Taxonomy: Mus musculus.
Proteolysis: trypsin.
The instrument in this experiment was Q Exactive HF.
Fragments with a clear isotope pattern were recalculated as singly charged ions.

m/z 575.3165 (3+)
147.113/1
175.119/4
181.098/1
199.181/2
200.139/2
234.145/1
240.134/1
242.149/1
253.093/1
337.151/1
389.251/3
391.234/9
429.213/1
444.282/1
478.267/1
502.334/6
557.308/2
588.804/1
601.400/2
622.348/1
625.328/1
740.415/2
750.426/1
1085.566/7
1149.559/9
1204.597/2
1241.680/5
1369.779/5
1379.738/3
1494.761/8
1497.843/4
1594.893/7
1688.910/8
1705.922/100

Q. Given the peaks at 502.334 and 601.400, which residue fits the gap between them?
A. With a residue mass of 99.068, valine (V) matches the gap of 99.066.

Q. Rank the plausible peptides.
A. EPQKRPEEEVLTLR
Conf.: very high, 99%

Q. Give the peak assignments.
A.
* 175.119 = y(1)
* 337.151 = b(3)-H2O
* 389.251 = y(3)
* 502.334 = y(4)
* 601.400 = y(5)
* 740.415 = y(12)-H2O^2
* 1204.597 = b(10)-H2O
* 1241.680 = y(10)
* 1369.779 = y(11)
* 1497.843 = y(12)
* 1594.893 = y(13)

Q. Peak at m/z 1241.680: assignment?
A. m/z 1241.680 corresponds to y(10), i.e. the last 10 residues (RPEEEVLTLR), charge 1+.